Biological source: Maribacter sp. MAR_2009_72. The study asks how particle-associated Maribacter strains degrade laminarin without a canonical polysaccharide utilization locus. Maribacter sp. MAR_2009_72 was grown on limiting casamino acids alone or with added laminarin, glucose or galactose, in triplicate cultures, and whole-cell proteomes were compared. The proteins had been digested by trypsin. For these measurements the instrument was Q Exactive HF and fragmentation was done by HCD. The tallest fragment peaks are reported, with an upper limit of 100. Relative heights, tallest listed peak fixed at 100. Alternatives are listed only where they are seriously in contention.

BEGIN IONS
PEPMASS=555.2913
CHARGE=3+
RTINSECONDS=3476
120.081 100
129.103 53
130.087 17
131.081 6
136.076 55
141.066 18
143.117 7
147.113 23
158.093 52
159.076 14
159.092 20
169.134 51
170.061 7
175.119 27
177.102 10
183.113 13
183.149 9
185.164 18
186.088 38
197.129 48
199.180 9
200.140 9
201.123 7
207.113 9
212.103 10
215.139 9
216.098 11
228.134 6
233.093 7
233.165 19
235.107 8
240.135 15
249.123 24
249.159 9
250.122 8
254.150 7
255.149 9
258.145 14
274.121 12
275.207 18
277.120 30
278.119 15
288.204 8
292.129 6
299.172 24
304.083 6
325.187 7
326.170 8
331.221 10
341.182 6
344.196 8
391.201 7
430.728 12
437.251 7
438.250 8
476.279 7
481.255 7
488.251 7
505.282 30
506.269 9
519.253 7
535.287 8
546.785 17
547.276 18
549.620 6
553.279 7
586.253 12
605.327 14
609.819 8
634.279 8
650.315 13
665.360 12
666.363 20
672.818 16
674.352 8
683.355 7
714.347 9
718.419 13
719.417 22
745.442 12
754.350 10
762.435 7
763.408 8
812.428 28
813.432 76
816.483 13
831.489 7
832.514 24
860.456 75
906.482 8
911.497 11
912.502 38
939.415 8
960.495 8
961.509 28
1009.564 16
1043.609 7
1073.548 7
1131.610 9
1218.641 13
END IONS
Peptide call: NAIFSGLTPLDMEKK [fairly confident, 90%]
Share of listed intensity explained: 36%
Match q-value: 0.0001
Order not shown by the fragments: N1-A2, G6-L7, M12-E13
Peak labels:
m/z 120.081: immonium F
m/z 129.103: y1-H2O
m/z 130.087: y1-NH3
m/z 147.113: y1
m/z 158.093: a2
m/z 186.088: b2
m/z 240.135: int SGL-H2O
m/z 258.145: int SGL
m/z 274.121: int FSG-H2O
m/z 275.207: y2
m/z 292.129: int FSG
m/z 299.172: b3
m/z 326.170: int PLD
m/z 430.728: y7 2+
m/z 481.255: y8 2+
m/z 535.287: y4
m/z 549.620: parent-NH3 3+
m/z 586.253: int PLDME
m/z 609.819: y11 2+
m/z 650.315: y5
m/z 674.352: y12-H2O 2+
m/z 683.355: y12 2+
m/z 714.347: int PLDMEK
m/z 763.408: y6
m/z 860.456: y7
m/z 961.509: y8
m/z 1131.610: y10
m/z 1218.641: y11